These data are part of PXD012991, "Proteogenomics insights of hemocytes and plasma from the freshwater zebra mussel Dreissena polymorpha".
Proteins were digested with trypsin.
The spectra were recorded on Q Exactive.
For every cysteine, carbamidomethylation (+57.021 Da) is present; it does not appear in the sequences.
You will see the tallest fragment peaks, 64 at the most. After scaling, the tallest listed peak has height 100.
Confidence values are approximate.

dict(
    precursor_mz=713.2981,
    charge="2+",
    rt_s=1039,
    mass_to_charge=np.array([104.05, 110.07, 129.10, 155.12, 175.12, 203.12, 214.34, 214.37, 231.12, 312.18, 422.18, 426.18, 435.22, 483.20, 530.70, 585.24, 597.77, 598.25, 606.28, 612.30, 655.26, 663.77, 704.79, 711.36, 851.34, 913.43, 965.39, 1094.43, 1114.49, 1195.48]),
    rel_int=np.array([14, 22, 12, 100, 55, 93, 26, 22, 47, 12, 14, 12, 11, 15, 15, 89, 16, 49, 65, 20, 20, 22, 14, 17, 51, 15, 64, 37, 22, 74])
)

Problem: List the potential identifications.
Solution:
1. VMTENHEYCSR (confidence 99%)

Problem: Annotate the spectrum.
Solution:
175.12: y1
422.18: y3
585.24: y4
851.34: y6
426.18: y6++
965.39: y7
483.20: y7++
1094.43: y8
1195.48: y9
598.25: y9++
663.77: y10++
231.12: b2
655.26: y10-NH3++
203.12: a2
704.79: parent-NH3++
104.05: immonium M
110.07: immonium H

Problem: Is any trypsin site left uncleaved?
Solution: Missed cleavages: none.